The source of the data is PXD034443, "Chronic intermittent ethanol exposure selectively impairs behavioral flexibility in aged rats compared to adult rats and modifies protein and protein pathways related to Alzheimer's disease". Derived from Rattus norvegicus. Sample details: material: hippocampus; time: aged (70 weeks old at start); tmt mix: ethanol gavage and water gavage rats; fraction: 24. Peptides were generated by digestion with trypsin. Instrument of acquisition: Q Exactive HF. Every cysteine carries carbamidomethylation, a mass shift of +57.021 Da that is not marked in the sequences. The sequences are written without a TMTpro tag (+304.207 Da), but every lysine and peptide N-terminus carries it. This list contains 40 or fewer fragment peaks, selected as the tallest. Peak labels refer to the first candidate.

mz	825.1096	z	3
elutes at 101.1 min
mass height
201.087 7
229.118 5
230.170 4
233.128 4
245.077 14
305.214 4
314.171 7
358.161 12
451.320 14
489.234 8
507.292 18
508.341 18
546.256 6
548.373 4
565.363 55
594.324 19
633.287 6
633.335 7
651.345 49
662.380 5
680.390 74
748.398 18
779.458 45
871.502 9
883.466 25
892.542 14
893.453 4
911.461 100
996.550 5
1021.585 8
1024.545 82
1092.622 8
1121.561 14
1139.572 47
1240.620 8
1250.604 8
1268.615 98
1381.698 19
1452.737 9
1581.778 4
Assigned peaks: 451.320 -> y1, 508.341 -> y2, 565.363 -> y3, 680.390 -> y4, 779.458 -> y5, 892.542 -> y6, 1021.585 -> y7, 1092.622 -> y8, 507.292 -> b2, 594.324 -> b3, 651.345 -> b4, 748.398 -> b5, 911.461 -> b6, 1024.545 -> b7, 1139.572 -> b8, 1268.615 -> b9, 1381.698 -> b10, 1452.737 -> b11, 1581.778 -> b12, 662.380 -> y4-H2O, 633.335 -> b4-H2O, 893.453 -> b6-H2O, 1121.561 -> b8-H2O, 1250.604 -> b9-H2O, 883.466 -> a6, 996.550 -> a7, 1240.620 -> a9, 201.087 -> AE internal, 229.118 -> LD internal, 245.077 -> DE internal, 314.171 -> EIA internal, 358.161 -> LDE internal, 489.234 -> PYLD internal, 305.214 -> intact tag
Interpretation: MASGPYLDEIAELVDGGK 0.99
PTMs: only the fixed ones | Elemental formula: C97[13C]14H179N21[15N]4O35S | Theoretical neutral mass: 2472.3067 Da | Mass error: +0.1 ppm | Intensity explained: 96% | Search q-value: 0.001 | Organism: Rattus norvegicus | Peptide ends: one end was not made by the enzyme